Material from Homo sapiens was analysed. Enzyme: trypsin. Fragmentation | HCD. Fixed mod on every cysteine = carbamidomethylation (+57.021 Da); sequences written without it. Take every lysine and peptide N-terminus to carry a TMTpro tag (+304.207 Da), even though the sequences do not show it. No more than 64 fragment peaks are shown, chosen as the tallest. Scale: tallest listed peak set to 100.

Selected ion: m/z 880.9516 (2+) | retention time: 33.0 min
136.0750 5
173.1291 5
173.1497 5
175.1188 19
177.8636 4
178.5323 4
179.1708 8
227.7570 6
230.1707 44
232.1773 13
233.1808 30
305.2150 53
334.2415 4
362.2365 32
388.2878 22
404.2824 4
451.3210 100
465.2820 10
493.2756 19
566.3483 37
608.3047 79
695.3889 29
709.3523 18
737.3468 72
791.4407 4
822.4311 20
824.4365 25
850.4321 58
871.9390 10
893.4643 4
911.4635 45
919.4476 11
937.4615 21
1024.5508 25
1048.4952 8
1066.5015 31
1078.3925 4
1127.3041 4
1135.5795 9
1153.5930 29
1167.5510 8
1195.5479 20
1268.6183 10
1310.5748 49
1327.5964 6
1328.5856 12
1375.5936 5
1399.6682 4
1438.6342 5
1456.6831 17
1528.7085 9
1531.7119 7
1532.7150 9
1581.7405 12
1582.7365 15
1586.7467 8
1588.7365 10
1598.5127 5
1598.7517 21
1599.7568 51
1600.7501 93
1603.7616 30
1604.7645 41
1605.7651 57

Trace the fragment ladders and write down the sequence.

The precursor ion at m/z 880.9516 carries charge 2+, so its neutral mass is 1759.889 Da.

y ladder from the C-terminus, baseline water + proton = 19.018:
y1 451.3210: +432.3032 = K(+304.21)
y2 566.3483: +115.0273 = D
y3 695.3889: +129.0406 = E
y4 824.4365: +129.0476 = E
y5 911.4635: +87.0270 = S
y6 1024.5508: +113.0873 = L/I
y7 1153.5930: +129.0422 = E
y8 1268.6183: +115.0253 = D
y9 1399.6682: +131.0499 = M
Interval from the last y ion to the full peptide (MH+): 361.23 = G with the terminal +304.21

Take a proton (1.007) as the start and read the b series from the N-terminus:
b1 362.2365: +361.2292 = G with the terminal +304.21
b2 493.2756: +131.0391 = M
b3 608.3047: +115.0291 = D
b4 737.3468: +129.0421 = E
b5 850.4321: +113.0853 = L/I
b6 937.4615: +87.0294 = S
b7 1066.5015: +129.0400 = E
b8 1195.5479: +129.0464 = E
b9 1310.5748: +115.0269 = D
The last b ion falls 432.31 short of MH+ minus water, which corresponds to K(+304.21)

GMDELSEEDK matches; calculated mass 1759.880 Da. The mass differences alone cannot distinguish L from I.

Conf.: almost certain
Fragment ions: 305.2150 = whole tag; 334.2415 = a1; 362.2365 = b1; 451.3210 = y1; 465.2820 = a2; 493.2756 = b2; 566.3483 = y2; 608.3047 = b3; 695.3889 = y3; 709.3523 = a4; 737.3468 = b4; 822.4311 = a5; 824.4365 = y4; 850.4321 = b5; 871.9390 = parent-18^2; 911.4635 = y5; 919.4476 = b6-18; 937.4615 = b6; 1024.5508 = y6; 1048.4952 = b7-18; 1066.5015 = b7; 1135.5795 = y7-18; 1153.5930 = y7; 1167.5510 = a8; 1195.5479 = b8; 1268.6183 = y8; 1310.5748 = b9; 1399.6682 = y9